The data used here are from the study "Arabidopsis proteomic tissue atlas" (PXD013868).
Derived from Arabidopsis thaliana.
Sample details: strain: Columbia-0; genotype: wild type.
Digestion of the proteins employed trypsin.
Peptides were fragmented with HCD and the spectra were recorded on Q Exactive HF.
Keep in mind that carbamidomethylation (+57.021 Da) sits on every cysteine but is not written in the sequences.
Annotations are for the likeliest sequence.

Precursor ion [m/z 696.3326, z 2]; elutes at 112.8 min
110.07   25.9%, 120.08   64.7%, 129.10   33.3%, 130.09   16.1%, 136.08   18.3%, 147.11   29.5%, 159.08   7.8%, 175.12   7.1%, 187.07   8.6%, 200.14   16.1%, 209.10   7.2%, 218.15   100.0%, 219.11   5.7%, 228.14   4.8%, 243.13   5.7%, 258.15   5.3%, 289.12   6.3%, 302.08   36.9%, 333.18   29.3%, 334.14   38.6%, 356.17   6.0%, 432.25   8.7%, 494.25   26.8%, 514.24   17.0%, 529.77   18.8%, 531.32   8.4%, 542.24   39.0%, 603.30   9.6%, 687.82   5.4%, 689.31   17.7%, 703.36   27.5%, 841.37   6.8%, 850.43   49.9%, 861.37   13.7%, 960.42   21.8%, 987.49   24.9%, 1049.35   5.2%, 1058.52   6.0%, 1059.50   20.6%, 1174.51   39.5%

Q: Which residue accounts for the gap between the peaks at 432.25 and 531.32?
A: Gap of 99.07 observed, consistent with residue mass 99.07 for valine (V).

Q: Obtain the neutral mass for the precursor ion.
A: 1390.651 Da, from (m/z − 1.00728) × 2.

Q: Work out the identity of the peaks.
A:
  218.15 y2
  120.08 Imm-F
  850.43 y8
  1174.51 b11
  542.24 b5
  334.14 b3
  129.10 y1-H2O
  147.11 y1
  333.18 y3
  703.36 y7
  494.25 y9²⁺
  110.07 Imm-H
  987.49 y9
  960.42 b9
  1059.50 b10
  529.77 y10²⁺
  689.31 b6
  514.24 a5
  130.09 y1-NH3
  200.14 y2-H2O
  603.30 y11²⁺
  432.25 y4
  187.07 b2
  531.32 y5
  159.08 a2
  209.10 internal AH
  1058.52 y10
  219.11 internal AF
  687.82 parent-NH3²⁺

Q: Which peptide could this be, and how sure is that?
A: DAFAHFGDVVDAK
ID confidence: very high, 99%

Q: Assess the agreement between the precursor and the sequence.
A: The error is -0.8 ppm relative to the theoretical m/z of 696.3331.

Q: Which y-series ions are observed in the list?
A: y1, y2, y3, y4, y5, y7, y8, y9, y10 and y11.

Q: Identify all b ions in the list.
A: b2, b3, b5, b6, b9, b10 and b11.